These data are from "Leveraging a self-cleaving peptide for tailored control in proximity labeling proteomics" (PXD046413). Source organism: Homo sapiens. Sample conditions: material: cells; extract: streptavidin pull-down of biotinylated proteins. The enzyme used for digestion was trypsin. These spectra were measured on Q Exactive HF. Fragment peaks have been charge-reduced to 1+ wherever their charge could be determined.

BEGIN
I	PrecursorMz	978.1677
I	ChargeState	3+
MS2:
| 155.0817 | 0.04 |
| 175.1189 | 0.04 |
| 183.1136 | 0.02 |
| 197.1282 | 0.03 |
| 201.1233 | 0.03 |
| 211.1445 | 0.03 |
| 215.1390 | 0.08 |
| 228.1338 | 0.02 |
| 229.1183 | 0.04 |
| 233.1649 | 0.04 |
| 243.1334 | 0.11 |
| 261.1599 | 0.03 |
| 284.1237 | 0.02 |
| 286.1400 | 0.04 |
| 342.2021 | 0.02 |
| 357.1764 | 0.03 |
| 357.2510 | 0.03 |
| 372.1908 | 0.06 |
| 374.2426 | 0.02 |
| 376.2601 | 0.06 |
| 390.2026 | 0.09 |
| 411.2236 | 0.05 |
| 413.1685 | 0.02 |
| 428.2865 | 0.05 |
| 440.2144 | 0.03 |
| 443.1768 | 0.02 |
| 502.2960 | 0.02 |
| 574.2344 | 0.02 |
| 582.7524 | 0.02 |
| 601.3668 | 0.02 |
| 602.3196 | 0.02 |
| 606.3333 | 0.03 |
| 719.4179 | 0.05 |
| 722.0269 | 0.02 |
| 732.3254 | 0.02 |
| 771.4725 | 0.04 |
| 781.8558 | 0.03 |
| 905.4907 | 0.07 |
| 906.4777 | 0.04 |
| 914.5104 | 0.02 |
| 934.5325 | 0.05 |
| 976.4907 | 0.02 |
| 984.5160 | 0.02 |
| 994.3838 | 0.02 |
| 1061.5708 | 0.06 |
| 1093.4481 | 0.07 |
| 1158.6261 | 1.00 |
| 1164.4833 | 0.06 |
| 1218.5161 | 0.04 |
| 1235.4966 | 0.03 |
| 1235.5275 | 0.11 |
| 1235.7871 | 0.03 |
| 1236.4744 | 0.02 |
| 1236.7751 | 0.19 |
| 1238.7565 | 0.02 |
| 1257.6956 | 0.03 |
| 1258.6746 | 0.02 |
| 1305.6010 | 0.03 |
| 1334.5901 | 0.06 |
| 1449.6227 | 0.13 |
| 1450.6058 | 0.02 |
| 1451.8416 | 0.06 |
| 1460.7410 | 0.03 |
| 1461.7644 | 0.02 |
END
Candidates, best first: {"DNEDGPQHTVAAVDLLVPGVGELFGGGLR": 0.99}
Mods: none | Chemical formula: C128H202N36O43 | Calculated monoisotopic mass: 2931.4726 Da | Mass error: +2.9 ppm | Matched intensity: 70% | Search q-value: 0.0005 | From protein: Asparaginyl-tRNA synthetase (NARS2, Q96I59) | Protein's organism: Homo sapiens | Measured neutral mass: 2931.481 Da | Order not shown by the fragments: D1-T9, G19-V20, G21-E22, F24-L28
Labelled peaks: y1 at 175.1189 | y6 at 606.3333 | y7 at 719.4179 | y9 at 905.4907 | y11 at 1061.5708 | y12 at 1158.6261 | y13 at 1257.6956 | b9 at 994.3838 | b10 at 1093.4481 | b11 at 1164.4833 | b11²⁺ at 582.7524 | b12 at 1235.5275 | b13 at 1334.5901 | b14 at 1449.6227 | b15²⁺ at 781.8558 | b11-NH3²⁺ at 574.2344 | GP internal at 155.0817 | TV-H2O internal at 183.1136 | VP internal at 197.1282 | TV internal at 201.1233 | EL-CO internal at 215.1390 | GGL internal at 228.1338 | DL internal at 229.1183 | LF-CO internal at 233.1649 | EL internal at 243.1334 | LF internal at 261.1599 | AVD internal at 286.1400 | DLL internal at 342.2021 | AAVD internal at 357.1764 | ELF-H2O internal at 372.1908 | ELF internal at 390.2026 | PGVGE internal at 440.2144